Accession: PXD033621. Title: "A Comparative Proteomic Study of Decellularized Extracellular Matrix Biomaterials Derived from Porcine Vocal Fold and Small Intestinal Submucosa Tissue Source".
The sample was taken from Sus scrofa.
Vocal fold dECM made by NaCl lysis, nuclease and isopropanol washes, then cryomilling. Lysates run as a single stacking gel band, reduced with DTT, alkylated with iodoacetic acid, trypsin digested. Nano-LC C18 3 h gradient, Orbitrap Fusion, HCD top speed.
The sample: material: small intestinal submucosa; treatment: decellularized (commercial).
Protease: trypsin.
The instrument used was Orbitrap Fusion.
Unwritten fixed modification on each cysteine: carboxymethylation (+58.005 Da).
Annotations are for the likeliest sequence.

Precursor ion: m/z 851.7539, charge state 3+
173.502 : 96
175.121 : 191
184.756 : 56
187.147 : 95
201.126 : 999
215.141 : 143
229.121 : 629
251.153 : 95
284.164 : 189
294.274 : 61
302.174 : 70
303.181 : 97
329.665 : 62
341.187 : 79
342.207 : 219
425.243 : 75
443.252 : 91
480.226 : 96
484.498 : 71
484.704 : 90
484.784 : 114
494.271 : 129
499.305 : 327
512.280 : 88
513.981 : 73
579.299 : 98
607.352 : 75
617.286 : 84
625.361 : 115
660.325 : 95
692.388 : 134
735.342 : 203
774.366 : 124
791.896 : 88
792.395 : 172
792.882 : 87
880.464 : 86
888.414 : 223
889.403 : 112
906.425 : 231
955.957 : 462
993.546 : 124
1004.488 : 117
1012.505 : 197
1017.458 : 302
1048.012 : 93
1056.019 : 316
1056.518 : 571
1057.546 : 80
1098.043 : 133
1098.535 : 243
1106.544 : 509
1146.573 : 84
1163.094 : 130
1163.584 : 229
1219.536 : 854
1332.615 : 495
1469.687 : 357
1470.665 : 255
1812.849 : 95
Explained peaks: y1 +R at 175.121, y3 +GA at 303.181, y5 +PV at 499.305, y6 +C at 660.325, y7 +N at 774.366, y8 +N at 888.414, y9 +E at 1017.458, y10 +W(ox) at 1219.536, y11 +I at 1332.615, y12 +H at 1469.687, y12++ at 735.342, y13++ +L at 791.896, y15++ +ND at 906.425, y16++ +V at 955.957, y17++ +I at 1012.505, y18++ +S at 1056.019, y19++ +T at 1106.544, y20++ +I at 1163.094, b2 +DI at 229.121, b3 +I at 342.207, b4 +T at 443.252, y19-NH3++ at 1098.043, b4-H2O at 425.243, b5-H2O at 512.280, b6-H2O at 625.361, a2 at 201.126, internal-IT-CO at 187.147, internal-IT at 215.141, internal-LH at 251.153, internal-ITS-H2O at 284.164, internal-ITS at 302.174, internal-NDLH at 480.226, y18++ isotope at 1056.518, y19-NH3++ isotope at 1098.535
Assignment: DIITSIVNDLHIW(ox)ENNCPVGAR (90%)
Formula: C110H173N31O37S
Mass error: +2.7 ppm
Share of listed intensity explained: 77%
Bond coverage: 17 of 21
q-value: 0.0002
Neutral mass: 2552.240 Da